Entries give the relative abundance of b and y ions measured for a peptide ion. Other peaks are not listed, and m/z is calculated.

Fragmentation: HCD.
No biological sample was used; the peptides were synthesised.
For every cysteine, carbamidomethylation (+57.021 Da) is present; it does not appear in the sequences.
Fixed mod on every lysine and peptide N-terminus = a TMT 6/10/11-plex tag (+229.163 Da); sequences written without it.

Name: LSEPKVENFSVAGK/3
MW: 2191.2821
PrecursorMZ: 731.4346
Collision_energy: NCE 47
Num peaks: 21
302.205 2 y4^2
343.254 100 b1
376.276 55 y1
430.286 76 b2
433.297 71 y2
504.334 83 y3
507.323 25 b5^2
556.858 9 b6^2
559.329 81 b3
603.403 23 y4
621.379 16 b7^2
656.382 10 b4
678.400 20 b8^2
690.435 23 y5
751.935 3 b9^2
795.451 4 b10^2
817.488 3 y11^2
837.503 9 y6
951.546 8 y7
1080.589 6 y8
1179.657 3 y9

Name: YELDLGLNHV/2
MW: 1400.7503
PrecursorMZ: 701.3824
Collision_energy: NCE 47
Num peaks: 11
255.145 32 y2
369.188 4 y3
393.234 30 b1
522.276 55 b2
539.294 1 y5
635.360 16 b3
652.378 3 y6
750.387 100 b4
863.471 14 b5
920.493 26 b6
1033.577 2 b7

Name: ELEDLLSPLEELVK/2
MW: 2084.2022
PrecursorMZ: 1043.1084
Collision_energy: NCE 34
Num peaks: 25
359.213 40 b1
376.276 72 y1
472.297 20 b2
475.344 28 y2
588.428 23 y3
601.339 25 b3
716.366 100 b4
717.471 11 y4
829.450 46 b5
846.513 9 y5
942.535 45 b6
959.597 3 y6
1029.567 41 b7
1056.650 44 y7
1143.682 27 y8
1239.703 3 b9
1256.766 10 y9
1368.746 3 b10
1369.850 11 y10
1484.877 4 y11
1497.789 4 b11
1610.873 3 b12
1613.920 2 y12
1709.941 2 b13
1727.004 2 y13

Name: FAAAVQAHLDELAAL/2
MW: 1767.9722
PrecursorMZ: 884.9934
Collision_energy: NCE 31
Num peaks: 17
377.239 2 b1
448.276 3 b2
513.290 31 b8^2
519.313 2 b3
569.832 21 b9^2
590.350 5 b4
627.346 45 b10^2
689.418 7 b5
691.867 100 b11^2
748.409 56 b12^2
783.927 50 b13^2
817.477 9 b6
819.446 23 b14^2
881.473 2 y8
888.514 18 b7
1025.573 5 b8
1253.684 1 b10

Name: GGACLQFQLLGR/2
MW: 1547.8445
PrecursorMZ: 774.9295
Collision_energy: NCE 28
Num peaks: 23
175.119 94 y1
232.140 53 y2
287.192 56 b1
344.213 31 b2
345.224 39 y3
415.250 59 b3
458.309 32 y4
575.281 54 b4
586.367 21 y5
603.327 56 y10^2
688.365 62 b5
733.436 32 y6
816.424 100 b6
861.494 25 y7
963.492 27 b7
974.578 12 y8
1091.551 37 b8
1134.609 19 y9
1204.635 21 b9
1205.646 19 y10
1262.667 13 y11
1317.719 9 b10
1374.740 10 b11

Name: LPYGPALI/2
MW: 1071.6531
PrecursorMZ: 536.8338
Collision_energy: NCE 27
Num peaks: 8
132.102 6 y1
245.186 19 y2
343.254 6 b1
413.276 4 y4
603.370 7 b3
660.392 64 b4
828.482 100 b6
941.566 13 b7

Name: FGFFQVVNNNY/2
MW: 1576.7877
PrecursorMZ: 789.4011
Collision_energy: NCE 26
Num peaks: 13
182.081 1 y1
296.124 8 y2
377.239 3 b1
410.167 5 y3
524.210 10 y4
581.328 11 b3
623.278 4 y5
728.397 17 b4
856.456 68 b5
955.524 100 b6
1054.592 96 b7
1168.635 25 b8
1282.678 15 b9

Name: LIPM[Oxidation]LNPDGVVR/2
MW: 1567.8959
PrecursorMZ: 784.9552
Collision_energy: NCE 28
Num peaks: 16
175.119 8 y1
343.254 39 b1
430.277 69 y4
456.338 100 b2
557.290 6 y10^2
613.832 4 y11^2
642.357 4 y6
700.427 3 b4
756.400 5 y7
813.511 3 b5
869.484 2 y8
927.553 8 b6
1113.572 65 y10
1139.633 24 b8
1226.656 11 y11
1394.792 3 b11

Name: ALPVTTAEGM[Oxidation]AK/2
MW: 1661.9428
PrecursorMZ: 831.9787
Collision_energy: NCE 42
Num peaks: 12
301.207 100 b1
376.276 17 y1
414.291 57 b2
447.313 14 y2
511.344 6 b3
610.413 8 b4
651.370 2 y4
711.460 4 b5
812.508 3 b6
883.545 3 b7
1012.588 2 b8
1069.609 2 b9

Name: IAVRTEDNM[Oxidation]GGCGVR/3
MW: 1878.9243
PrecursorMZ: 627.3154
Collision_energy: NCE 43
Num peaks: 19
175.119 90 y1
274.187 6 y2
331.209 24 y3
335.234 14 b4^2
343.254 58 b1
385.758 2 b5^2
414.291 100 b2
450.279 14 b6^2
491.239 9 y4
507.793 73 b7^2
513.360 47 b3
548.261 17 y5
564.814 25 b8^2
605.282 53 y6
669.461 1 b4
695.353 1 b11^2
899.551 2 b6
1014.578 5 b7
1128.621 2 b8